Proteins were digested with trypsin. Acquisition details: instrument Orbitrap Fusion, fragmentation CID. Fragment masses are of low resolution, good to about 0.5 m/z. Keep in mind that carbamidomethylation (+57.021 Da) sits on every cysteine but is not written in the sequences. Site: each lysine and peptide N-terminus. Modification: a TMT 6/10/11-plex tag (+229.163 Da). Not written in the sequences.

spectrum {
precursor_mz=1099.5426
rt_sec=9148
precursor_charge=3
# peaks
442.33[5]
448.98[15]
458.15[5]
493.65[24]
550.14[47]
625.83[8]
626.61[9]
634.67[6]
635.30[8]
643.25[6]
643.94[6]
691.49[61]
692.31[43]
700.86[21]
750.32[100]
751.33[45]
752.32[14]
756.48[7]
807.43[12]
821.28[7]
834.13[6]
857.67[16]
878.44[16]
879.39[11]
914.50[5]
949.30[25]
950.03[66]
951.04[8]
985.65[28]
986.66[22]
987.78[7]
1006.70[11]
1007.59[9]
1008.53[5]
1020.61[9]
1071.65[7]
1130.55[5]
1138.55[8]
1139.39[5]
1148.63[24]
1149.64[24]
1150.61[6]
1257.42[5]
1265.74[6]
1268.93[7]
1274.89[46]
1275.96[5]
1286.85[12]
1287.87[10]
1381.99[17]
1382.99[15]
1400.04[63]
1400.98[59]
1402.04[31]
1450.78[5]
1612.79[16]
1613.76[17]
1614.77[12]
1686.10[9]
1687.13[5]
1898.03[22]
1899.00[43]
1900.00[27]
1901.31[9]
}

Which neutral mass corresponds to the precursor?
3295.606 Da, from (m/z − 1.00728) × 3.

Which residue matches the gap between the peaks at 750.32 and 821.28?
The distance between the peaks is 70.96, which fits the residue mass of alanine (A), 71.04.

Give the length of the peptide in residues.
Peptide length = 29 residues.

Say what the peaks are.
442.33,b2
493.65,b8++ or y4
550.14,b9++
626.61,b4-NH3
635.30,y5-H2O
750.32,y6
751.33,y6 isotope
756.48,b5
821.28,y7
834.13,b15-H2O++
857.67,b6 or y15++
878.44,y8
879.39,y8 isotope
914.50,b7
949.30,y17++
985.65,b8
986.66,b8 isotope
1138.55,y10
1139.39,y10 isotope
1268.93,b11-H2O
1286.85,b11
1287.87,b11 isotope
1381.99,b12-H2O
1382.99,b12-H2O isotope
1400.04,b12
1400.98,b12 isotope
1612.79,y14
1613.76,y14 isotope
1898.03,y17

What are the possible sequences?
VISNLTGAISTLPSTPETFMEGAPCCSAR
Conf.: very high, 99%

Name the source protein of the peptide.
Narbonolide/10-deoxymethynolide synthase PikA1 (PAPYR_8948, A0ABQ8U9J5), residues 1766 to 1794.

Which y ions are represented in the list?
y6, y7, y8, y10, y14 and y17.